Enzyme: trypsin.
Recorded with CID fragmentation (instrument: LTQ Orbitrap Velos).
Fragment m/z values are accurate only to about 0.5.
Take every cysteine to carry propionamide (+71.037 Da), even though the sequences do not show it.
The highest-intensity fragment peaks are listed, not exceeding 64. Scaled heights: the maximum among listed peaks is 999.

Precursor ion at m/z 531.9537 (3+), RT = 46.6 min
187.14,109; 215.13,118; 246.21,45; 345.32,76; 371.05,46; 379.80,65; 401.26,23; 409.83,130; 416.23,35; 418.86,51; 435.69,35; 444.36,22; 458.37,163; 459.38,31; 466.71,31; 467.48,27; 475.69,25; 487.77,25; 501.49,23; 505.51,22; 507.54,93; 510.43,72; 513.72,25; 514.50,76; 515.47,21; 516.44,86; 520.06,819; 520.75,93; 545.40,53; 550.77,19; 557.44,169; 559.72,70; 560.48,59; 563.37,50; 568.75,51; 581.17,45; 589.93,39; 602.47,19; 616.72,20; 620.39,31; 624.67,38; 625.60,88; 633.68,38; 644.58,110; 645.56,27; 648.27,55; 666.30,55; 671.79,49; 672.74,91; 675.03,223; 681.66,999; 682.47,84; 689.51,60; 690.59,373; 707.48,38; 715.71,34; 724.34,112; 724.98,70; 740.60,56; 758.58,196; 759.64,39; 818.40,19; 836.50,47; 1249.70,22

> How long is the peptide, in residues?
The peptide has 15 residues.

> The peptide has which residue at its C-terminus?
Lysine (K).

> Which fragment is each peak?
187.14 -> a2 | 215.13 -> b2 | 246.21 -> y2 | 345.32 -> y3 | 379.80 -> y7^2 | 409.83 -> b8-H2O^2 | 416.23 -> b4 | 418.86 -> b8^2 | 444.36 -> y8^2 | 458.37 -> y4 | 459.38 -> y4 isotope | 466.71 -> b9-H2O^2 | 487.77 -> y9^2 | 507.54 -> y10-H2O^2 | 516.44 -> y10^2 | 545.40 -> b5-H2O | 557.44 -> y5 | 563.37 -> b5 | 589.93 -> y11^2 | 620.39 -> b6 | 625.60 -> b12^2 | 644.58 -> y6 | 645.56 -> y6 isotope | 675.03 -> b13^2 | 681.66 -> y13-H2O^2 | 690.59 -> y13^2 | 707.48 -> b7 | 724.34 -> b14^2 | 758.58 -> y7 | 759.64 -> y7 isotope | 818.40 -> b8-H2O | 836.50 -> b8 | 1249.70 -> b12

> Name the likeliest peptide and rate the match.
  TINSFGSENSVLVVK (near certain)

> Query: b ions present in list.
b2, b4, b5, b6, b7, b8, b12, b13 and b14.